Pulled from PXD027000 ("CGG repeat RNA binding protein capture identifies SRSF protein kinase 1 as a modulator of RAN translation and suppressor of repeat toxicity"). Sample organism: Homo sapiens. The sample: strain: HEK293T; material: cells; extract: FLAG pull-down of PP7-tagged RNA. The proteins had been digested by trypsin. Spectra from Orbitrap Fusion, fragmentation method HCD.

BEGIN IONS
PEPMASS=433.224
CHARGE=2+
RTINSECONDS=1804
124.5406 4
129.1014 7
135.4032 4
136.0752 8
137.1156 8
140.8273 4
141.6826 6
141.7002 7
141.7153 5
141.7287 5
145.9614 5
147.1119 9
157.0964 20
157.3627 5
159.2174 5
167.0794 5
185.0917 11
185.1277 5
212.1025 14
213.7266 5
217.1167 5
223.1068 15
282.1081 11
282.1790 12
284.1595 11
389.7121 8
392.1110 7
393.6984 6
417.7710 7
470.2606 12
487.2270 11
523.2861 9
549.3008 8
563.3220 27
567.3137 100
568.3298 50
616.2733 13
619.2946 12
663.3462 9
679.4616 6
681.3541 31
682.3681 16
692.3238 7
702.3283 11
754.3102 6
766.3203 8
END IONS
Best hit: SPNPSTPR(+10) (99%)
Modified residues: a heavy SILAC label on R8
Calculated monoisotopic mass: 864.4329 Da
Matched intensity: 46%
Bond coverage: 6 of 7
Interpreted peaks: 185.1277 [y1] | 282.1790 [y2] | 470.2606 [y4] | 567.3137 [y5] | 284.1595 [y5++] | 681.3541 [y6] | 389.7121 [y7++] | 185.0917 [b2] | 549.3008 [y5-H2O] | 663.3462 [y6-H2O] | 167.0794 [b2-H2O] | 282.1081 [b3-NH3] | 157.0964 [a2] | 212.1025 [internal PN]